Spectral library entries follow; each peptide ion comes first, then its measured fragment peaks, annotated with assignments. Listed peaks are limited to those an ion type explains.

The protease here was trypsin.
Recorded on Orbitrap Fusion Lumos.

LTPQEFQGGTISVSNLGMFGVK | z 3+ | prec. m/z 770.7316
159.112 88 int. SV-CO
169.097 46 int. SV-H2O
187.107 59 int. SV
187.143 175 a2
202.081 50 int. SN
215.139 141 b2
226.118 261 int. PQ
246.181 42 y2
258.108 43 int. QE
303.202 184 y3
336.138 53 int. GMF
344.157 45 int. QGGT
355.161 403 int. PQE
372.187 65 int. SNLG
393.160 69 int. GMFG
450.270 364 y4
502.229 204 int. PQEF
569.291 88 b5
581.311 147 y5
630.286 281 int. PQEFQ
638.331 755 y6
698.350 56 b6-H2O
716.354 79 b6
751.416 298 y7
844.417 69 b7
848.431 68 y8-NH3
865.460 341 y8
934.482 42 y9-H2O
935.464 150 y9-NH3
940.454 134 b9-H2O
952.491 999 y9
958.469 90 b9
1041.499 164 b10-H2O
1051.560 300 y10
1059.513 112 b10
1120.579 53 y11-H2O
1121.575 142 y11-NH3
1138.591 679 y11
1251.678 125 y12
1466.756 56 y15
P(correct): 0.99

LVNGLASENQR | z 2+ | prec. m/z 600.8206
172.072 61 int. NG
175.119 72 y1
185.165 374 a2
213.160 138 b2
271.141 24 int. VNG
285.156 168 int. NGL
384.225 39 b4
400.194 26 y3-NH3
417.222 81 y3
546.264 67 y4
633.297 351 y5
686.326 39 y6-H2O
704.334 877 y6
817.415 168 y7
874.439 352 y8
970.478 24 y9-H2O
971.457 182 y9-NH3
988.482 999 y9
1070.519 53 y10-NH3
1087.548 54 y10
P(correct): 0.99

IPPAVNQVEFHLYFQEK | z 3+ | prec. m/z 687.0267
183.149 486 a2
211.144 319 b2
268.164 191 int. PAV
482.745 190 y7++
534.252 616 y4-NH3
551.284 255 y4
670.325 196 y10++
714.344 472 y5
791.379 257 y12++
827.419 358 y6
876.430 182 y14++
964.482 376 y7
1111.557 209 y8
1240.612 496 y9
1848.902 739 y15
1945.975 999 y16
P(correct): 0.99

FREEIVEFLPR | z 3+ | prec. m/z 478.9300
175.119 357 y1
255.145 244 y2-NH3
272.172 261 y2
385.255 144 y3
532.322 655 y4
562.261 999 b4
643.354 200 y5-H2O
661.363 839 y5
675.342 927 b5
774.413 233 b6
903.450 204 b7
P(correct): 0.99